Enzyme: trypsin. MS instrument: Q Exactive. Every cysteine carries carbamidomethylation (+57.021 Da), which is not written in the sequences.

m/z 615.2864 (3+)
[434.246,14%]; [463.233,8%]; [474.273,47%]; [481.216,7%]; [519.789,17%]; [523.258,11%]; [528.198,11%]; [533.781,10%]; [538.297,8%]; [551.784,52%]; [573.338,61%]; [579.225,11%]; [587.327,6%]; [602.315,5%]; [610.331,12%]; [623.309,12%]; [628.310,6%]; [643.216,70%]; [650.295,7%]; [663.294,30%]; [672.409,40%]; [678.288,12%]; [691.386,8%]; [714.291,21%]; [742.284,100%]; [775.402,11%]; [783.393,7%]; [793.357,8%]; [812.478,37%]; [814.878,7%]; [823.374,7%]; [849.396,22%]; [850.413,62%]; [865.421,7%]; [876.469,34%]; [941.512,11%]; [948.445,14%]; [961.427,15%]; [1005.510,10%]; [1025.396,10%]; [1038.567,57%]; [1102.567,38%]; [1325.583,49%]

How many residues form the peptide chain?
A total of 16 residues.

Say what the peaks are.
474.273	y4
573.338	y5
672.409	y6
876.469	y8
1005.510	y9
1102.567	y10
551.784	y10^2
643.216	b5
742.284	b6
1025.396	b9
714.291	b13^2
941.512	y9-64
1038.567	y10-64
519.789	y10-64^2
678.288	b6-64

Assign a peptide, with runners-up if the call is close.
1. HENM(ox)DVPEGM(ox)VVGLER - 99%

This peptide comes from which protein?
Protein KINASE OF THE OUTER CHLOROPLAST MEMBRANE 1 (KOC1, Q8RWX4), residues 359 to 374 (not unique: other genes encoding it, 1).

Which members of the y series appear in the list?
y4, y5, y6, y8, y9 and y10.

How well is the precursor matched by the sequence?
Referenced to the computed m/z of 615.2820, the error is +7.2 ppm.